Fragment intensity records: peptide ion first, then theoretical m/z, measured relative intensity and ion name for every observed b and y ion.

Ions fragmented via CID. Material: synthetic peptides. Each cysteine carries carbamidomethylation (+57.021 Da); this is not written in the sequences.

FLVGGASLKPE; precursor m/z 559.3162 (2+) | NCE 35
245.113 869 y2
261.160 470 b2
322.684 10 y6 2+
360.228 150 b3
373.208 250 y3
379.706 10 y8 2+
417.250 70 b4
429.240 260 y9 2+
437.263 10 b9 2+
474.271 70 b5
486.292 230 y4
545.308 250 b6
573.324 260 y5
632.340 70 b7
644.361 110 y6
701.383 230 y7
745.424 300 b8
758.404 679 y8
857.473 659 y9
873.519 999 b9
970.557 10 y10

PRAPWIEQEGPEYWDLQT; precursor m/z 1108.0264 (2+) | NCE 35
422.251 10 b4
582.793 20 b10 2+
608.330 60 b5
662.314 40 y5
695.841 30 b12 2+
721.414 170 b6
777.373 50 b13 2+
825.378 40 y6
850.457 200 b7
870.412 90 b14 2+
927.926 749 b15 2+
954.420 30 y7
978.516 200 b8
984.468 410 b16 2+
1048.497 999 b17 2+
1051.473 130 y8
1059.500 70 y17 2+
1164.580 150 b10
1237.537 50 y10
1365.596 50 y11
1390.675 160 b12
1494.638 40 y12
1553.738 170 b13
1607.722 20 y13
1739.818 80 b14
1854.845 50 b15
1890.854 10 y15
1961.892 20 y16
1967.929 40 b16

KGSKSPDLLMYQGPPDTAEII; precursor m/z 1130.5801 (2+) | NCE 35
401.251 60 b4
445.266 10 y4
488.283 40 b5
529.289 10 b10 2+
546.313 20 y5
585.336 40 b6
610.821 40 b11 2+
674.850 20 b12 2+
700.362 100 b7
751.887 20 b14 2+
758.393 50 y7
800.414 10 b15 2+
813.446 120 b8
855.446 390 y8
857.927 160 b16 2+
908.451 70 b17 2+
912.467 260 y9
926.531 260 b9
943.969 80 b18 2+
994.506 20 y18 2+
1008.491 420 b19 2+
1038.022 40 y19 2+
1040.526 140 y10
1057.571 460 b10
1065.033 999 b20 2+
1066.533 330 y20 2+
1203.589 160 y11
1220.634 250 b11
1334.630 70 y12
1348.693 430 b12
1405.714 320 b13
1447.714 30 y13
1502.767 20 b14
1560.798 80 y14
1599.820 20 b15
1714.847 140 b16
1772.878 60 y16

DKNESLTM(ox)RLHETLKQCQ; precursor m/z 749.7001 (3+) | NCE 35
244.129 76 b2
307.107 76 y2
358.172 38 b3
435.166 38 y3
453.721 38 y7 2+
487.215 63 b4
522.251 89 y8 2+
546.261 51 b9 2+
563.261 139 y4
574.247 38 b5
602.803 63 b10 2+
656.843 139 y10 2+
671.333 341 b11 2+
676.345 266 y5
687.331 101 b6
730.361 101 y11 2+
735.854 228 b12 2+
777.392 253 y6
780.885 139 y12 2+
786.378 76 b13 2+
788.378 25 b7
837.427 177 y13 2+
842.920 164 b14 2+
880.943 594 y14 2+
906.435 329 y7
935.414 51 b8
945.464 392 y15 2+
970.997 594 b16 2+
1002.485 999 y16 2+
1043.494 114 y8
1051.012 253 b17 2+
1156.578 25 y9
1204.599 63 b10

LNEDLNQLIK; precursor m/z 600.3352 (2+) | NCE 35
228.134 267 b2
260.197 127 y2
357.177 169 b3
373.281 141 y3
472.204 366 b4
486.772 70 y8 2+
501.340 183 y4
543.793 183 y9 2+
585.288 169 b5
615.382 310 y5
699.331 56 b6
728.466 295 y6
827.389 56 b7
843.493 999 y7
940.473 98 b8
972.536 788 y8
1053.557 324 b9
1086.579 42 y9

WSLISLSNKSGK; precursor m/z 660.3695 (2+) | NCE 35
204.134 10 y2
274.119 50 b2
291.166 70 y3
387.203 120 b3
410.730 10 y8 2+
419.261 20 y4
467.272 20 y9 2+
500.287 80 b4
515.290 20 b9 2+
523.814 300 y10 2+
533.304 70 y5
558.806 30 b10 2+
567.330 180 y11 2+
587.319 30 b5
620.336 300 y6
700.403 20 b6
733.420 220 y7
820.452 999 y8
901.478 10 b8
933.536 370 y9
1029.573 40 b9
1046.620 130 y10
1116.605 50 b10
1133.652 40 y11
1173.626 30 b11

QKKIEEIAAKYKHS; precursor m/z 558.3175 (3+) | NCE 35
243.109 175 y2
331.685 10 y5 2+
367.203 51 y6 2+
371.204 21 y3
385.256 21 b3
402.722 31 y7 2+
435.258 62 b7 2+
459.264 155 y8 2+
470.777 175 b8 2+
498.340 41 b4
506.295 999 b9 2+
523.785 525 y9 2+
534.267 216 y4
570.343 21 b10 2+
588.306 72 y10 2+
627.382 21 b5
644.848 82 y11 2+
651.874 31 b11 2+
662.362 144 y5
708.896 299 y12 2+
715.922 175 b12 2+
733.399 51 y6
756.425 31 b6
772.943 31 y13 2+
784.451 41 b13 2+
804.436 51 y7
869.509 31 b7
917.520 21 y8
940.546 62 b8
1011.583 10 b9

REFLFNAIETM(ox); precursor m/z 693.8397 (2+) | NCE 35
267.101 360 y2
286.151 20 b2
396.144 230 y3
433.219 40 b3
439.730 20 b7 2+
496.272 20 b8 2+
509.228 220 y4
546.303 210 b4
560.793 60 b9 2+
580.265 130 y5
611.317 140 b10 2+
807.415 200 b6
841.376 120 y7
878.452 380 b7
954.460 30 y8
991.536 999 b8
1101.529 20 y9
1120.579 569 b9
1221.626 220 b10

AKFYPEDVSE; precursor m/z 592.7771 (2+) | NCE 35
200.139 20 b2
235.092 120 y2
334.161 20 y3
347.208 20 b3
449.188 30 y4
475.735 20 b8 2+
510.271 709 b4
519.251 80 b9 2+
557.259 20 y9 2+
578.230 50 y5
607.324 30 b5
675.283 999 y6
736.366 60 b6
838.346 70 y7
851.393 50 b7
950.462 270 b8
985.415 60 y8
1037.494 140 b9

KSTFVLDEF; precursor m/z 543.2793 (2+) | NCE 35
166.086 180 y1
216.134 10 b2
295.129 90 y2
317.182 30 b3
396.219 20 b7 2+
410.156 270 y3
460.740 190 b8 2+
464.250 150 b4
523.240 529 y4
563.319 739 b5
622.308 160 y5
676.403 739 b6
769.377 50 y6
791.430 320 b7
870.424 20 y7
920.472 999 b8

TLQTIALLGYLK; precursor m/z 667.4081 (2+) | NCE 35
215.139 50 b2
260.197 40 y2
343.198 60 b3
423.260 290 y3
444.245 60 b4
445.789 10 y8 2+
480.282 529 y4
557.329 200 b5
560.342 420 y10 2+
593.366 280 y5
616.884 10 y11 2+
628.366 90 b6
706.450 270 y6
741.451 80 b7
777.487 999 y7
854.535 210 b8
890.571 160 y8
911.556 210 b9
991.619 320 y9
1074.619 60 b10
1119.677 250 y10
1187.703 70 b11